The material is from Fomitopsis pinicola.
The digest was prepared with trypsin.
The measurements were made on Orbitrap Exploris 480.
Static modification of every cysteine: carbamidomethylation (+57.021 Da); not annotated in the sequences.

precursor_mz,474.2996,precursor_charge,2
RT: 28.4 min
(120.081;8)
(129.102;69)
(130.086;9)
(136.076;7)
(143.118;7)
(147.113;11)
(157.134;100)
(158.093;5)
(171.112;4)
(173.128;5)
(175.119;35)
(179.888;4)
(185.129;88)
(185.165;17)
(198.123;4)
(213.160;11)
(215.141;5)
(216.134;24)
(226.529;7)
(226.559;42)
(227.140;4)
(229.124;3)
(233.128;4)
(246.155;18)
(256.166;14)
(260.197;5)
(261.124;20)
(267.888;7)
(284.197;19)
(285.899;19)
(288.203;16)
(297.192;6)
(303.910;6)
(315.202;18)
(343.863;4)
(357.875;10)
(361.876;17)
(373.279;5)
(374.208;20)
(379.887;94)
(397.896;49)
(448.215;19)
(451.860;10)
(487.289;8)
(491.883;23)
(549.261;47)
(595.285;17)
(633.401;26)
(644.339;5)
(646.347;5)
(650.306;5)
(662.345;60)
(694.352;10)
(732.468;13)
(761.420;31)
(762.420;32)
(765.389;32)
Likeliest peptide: SKVPYILK
ID confidence: probable, 90%
Formula: C46H78N10O11
Calculated monoisotopic mass: 946.5852 Da
Cleavages seen: 5 of 7
Neutral mass: 946.585 Da
Order not shown by the fragments: S1-K2, P4-Y5
Assigned peaks: 147.11 = y1 | 260.20 = y2 | 373.28 = y3 | 633.40 = y5 | 732.47 = y6 | 216.13 = b2 | 315.20 = b3 | 129.10 = y1-H2O | 130.09 = y1-NH3 | 198.12 = b2-H2O | 297.19 = b3-H2O | 136.08 = immonium Y